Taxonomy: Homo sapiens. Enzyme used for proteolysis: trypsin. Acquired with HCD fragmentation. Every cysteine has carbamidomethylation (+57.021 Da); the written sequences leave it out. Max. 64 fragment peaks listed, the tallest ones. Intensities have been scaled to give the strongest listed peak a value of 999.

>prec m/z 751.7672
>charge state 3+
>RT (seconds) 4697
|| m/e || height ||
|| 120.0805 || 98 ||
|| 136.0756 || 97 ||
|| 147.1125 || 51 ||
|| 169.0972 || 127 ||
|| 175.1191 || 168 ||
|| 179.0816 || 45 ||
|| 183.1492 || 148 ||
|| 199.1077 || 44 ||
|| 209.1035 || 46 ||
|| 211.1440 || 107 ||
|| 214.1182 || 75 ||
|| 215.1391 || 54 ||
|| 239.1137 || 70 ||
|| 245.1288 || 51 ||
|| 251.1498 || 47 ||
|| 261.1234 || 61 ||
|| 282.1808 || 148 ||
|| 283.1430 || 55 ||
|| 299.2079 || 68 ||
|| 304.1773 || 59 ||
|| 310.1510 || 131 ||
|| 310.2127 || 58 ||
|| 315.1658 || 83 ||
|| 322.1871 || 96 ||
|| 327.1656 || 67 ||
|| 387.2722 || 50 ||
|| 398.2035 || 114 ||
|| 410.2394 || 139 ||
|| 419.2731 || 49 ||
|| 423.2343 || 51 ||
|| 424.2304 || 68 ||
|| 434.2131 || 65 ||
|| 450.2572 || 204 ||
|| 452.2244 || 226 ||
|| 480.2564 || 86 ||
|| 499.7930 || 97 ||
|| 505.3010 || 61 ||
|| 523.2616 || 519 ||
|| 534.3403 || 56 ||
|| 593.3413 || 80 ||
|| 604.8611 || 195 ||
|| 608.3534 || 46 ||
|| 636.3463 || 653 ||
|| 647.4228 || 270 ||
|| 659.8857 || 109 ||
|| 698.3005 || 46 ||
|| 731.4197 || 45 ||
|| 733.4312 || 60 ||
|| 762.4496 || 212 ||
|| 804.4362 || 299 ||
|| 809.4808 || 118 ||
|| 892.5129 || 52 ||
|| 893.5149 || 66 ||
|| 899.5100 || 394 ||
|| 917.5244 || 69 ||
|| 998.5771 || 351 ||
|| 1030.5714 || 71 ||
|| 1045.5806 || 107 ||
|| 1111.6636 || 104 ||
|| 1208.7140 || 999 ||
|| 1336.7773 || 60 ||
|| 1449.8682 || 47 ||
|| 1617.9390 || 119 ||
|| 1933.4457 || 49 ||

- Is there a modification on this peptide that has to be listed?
  Yes. Mods: carbamylation on the N-terminus.

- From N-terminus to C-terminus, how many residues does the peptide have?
  The peptide is 20 residues long.

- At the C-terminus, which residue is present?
  Arginine, symbol R.

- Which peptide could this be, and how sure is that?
  (carb)-AVTHAIPALQPIVHDLFVLR
Probability: 99%
Close rivals: -

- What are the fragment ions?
  1208.71  y10
636.35  b6
523.26  b5
899.51  y7
998.58  y8
804.44  b8
647.42  y5
452.22  b4
762.45  y6
450.26  y7^2
604.86  y10^2
175.12  y1
183.15  int(IP-CO)
282.18  int(AIP)
410.24  int(PALQ)
310.15  int(THA)
169.10  int(PA)
1617.94  y14
809.48  y14^2
659.89  y11-H2O^2
1045.58  b10
211.14  int(IP)
1111.66  y9
120.08  immonium F
499.79  y8^2
322.19  int(HAI)
315.17  b3
214.12  b2
239.11  int(TH)
917.52  b9
424.23  a4
434.21  b4-H2O
1336.78  y11
310.21  int(PIV)
534.34  y4
423.23  int(THAI)
387.27  y3
1449.87  y12
608.35  a6
209.10  int(HA)

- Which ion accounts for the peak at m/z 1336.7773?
  Ion y11 is the peak at m/z 1336.7773: the last 11 residues (QPIVHDLFVLR), charge 1+.